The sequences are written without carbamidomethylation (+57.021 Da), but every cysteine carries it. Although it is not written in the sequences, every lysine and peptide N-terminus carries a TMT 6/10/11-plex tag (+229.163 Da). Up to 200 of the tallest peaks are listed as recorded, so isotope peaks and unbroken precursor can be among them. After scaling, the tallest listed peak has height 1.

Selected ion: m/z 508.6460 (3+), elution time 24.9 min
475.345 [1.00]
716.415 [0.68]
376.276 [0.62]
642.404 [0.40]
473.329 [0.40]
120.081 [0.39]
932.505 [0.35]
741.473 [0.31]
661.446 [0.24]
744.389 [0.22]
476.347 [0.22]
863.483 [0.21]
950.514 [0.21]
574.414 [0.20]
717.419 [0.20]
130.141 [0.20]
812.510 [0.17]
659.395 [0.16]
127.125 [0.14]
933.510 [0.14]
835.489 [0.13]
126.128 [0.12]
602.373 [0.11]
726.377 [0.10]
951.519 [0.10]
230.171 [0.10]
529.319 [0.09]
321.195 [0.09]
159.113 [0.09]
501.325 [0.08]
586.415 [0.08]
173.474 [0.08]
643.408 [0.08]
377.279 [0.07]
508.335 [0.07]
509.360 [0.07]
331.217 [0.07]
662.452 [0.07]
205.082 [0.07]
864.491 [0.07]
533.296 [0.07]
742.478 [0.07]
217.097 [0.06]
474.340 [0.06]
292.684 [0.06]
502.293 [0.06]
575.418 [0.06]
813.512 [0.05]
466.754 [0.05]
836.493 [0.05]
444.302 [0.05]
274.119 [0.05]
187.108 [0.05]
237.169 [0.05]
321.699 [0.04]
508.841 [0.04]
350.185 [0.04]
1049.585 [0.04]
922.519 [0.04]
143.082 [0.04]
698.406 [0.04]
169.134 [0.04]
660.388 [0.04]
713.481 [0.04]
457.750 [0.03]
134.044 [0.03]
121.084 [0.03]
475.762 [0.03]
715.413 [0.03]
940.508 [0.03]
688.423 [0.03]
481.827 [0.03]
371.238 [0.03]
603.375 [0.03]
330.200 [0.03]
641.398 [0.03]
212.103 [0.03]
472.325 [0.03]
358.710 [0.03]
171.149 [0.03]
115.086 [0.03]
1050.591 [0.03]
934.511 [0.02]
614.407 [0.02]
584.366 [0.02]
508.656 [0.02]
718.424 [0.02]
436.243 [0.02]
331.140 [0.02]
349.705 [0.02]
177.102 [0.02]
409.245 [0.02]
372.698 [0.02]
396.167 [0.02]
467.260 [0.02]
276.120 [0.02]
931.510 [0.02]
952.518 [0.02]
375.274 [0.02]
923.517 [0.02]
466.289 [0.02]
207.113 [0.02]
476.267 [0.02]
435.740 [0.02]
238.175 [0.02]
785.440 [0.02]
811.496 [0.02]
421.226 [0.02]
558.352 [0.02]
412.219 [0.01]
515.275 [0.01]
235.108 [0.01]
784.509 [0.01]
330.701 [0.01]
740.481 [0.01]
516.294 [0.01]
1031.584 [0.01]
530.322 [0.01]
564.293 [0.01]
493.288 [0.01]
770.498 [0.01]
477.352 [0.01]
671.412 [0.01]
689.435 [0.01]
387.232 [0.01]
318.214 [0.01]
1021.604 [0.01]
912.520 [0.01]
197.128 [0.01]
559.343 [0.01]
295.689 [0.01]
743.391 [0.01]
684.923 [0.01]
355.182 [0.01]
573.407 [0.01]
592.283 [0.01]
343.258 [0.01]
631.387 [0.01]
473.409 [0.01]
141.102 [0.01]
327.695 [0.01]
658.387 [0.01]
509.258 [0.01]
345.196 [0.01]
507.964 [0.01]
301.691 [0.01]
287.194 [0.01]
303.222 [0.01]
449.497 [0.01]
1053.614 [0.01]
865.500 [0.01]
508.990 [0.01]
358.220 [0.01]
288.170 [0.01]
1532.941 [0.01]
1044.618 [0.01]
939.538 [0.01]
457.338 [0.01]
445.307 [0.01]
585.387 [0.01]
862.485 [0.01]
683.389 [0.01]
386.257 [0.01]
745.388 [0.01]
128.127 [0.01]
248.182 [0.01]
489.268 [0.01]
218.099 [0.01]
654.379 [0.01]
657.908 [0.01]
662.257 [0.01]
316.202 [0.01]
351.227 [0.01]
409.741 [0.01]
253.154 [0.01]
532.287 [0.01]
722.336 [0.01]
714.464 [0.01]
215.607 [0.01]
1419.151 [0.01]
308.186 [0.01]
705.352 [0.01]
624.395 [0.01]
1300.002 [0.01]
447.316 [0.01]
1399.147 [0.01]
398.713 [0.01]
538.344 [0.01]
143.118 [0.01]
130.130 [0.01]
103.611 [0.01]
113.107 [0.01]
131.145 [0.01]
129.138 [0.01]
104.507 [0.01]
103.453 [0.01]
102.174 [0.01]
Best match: TLGTGGFSVVK
Reliability: confident, 99%
Monoisotopic mass: 1522.9125 Da | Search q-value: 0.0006 | Source protein: Gliding motility related CaM kinase (CHLRE_16g665364v5, Q6V8K6)
Peak assignments: [(120.081, "immonium F"), (121.084, "immonium F M+1"), (126.128, "reporter"), (127.125, "reporter"), (128.127, "reporter"), (129.138, "reporter"), (130.130, "reporter"), (130.141, "reporter"), (131.145, "reporter"), (159.113, "SV-CO internal"), (187.108, "SV internal"), (207.113, "FS-CO internal"), (217.097, "FS-H2O internal"), (218.099, "FS-H2O internal M+1"), (230.171, "intact tag"), (235.108, "FS internal"), (303.222, "a1"), (331.217, "b1"), (376.276, "y1"), (377.279, "y1 M+1"), (444.302, "b2"), (445.307, "b2 M+1"), (457.338, "y2-H2O"), (473.329, "a3"), (475.345, "y2"), (476.347, "y2 M+1"), (477.352, "y2 M+2"), (501.325, "b3"), (574.414, "y3"), (575.418, "y3 M+1"), (584.366, "b4-H2O"), (602.373, "b4"), (603.375, "b4 M+1"), (659.395, "b5"), (661.446, "y4"), (662.452, "y4 M+1"), (688.423, "a6"), (698.406, "b6-H2O"), (716.415, "b6"), (717.419, "b6 M+1"), (718.424, "b6 M+2"), (835.489, "a7"), (836.493, "a7 M+1"), (863.483, "b7"), (864.491, "b7 M+1"), (865.500, "b7 M+2"), (922.519, "a8"), (923.517, "a8 M+1"), (932.505, "b8-H2O"), (933.510, "b8-H2O M+1"), (934.511, "b8-H2O M+2"), (950.514, "b8"), (951.519, "b8 M+1"), (952.518, "b8 M+2"), (1049.585, "b9"), (1050.591, "b9 M+1")]

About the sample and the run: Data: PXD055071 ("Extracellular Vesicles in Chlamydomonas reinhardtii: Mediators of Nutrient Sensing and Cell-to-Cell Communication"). organism=Chlamydomonas reinhardtii. The sample: material: extracellular vesicles from culture medium. Proteolysis: trypsin. The measurements used Orbitrap Fusion as the mass spectrometer and HCD for fragmentation.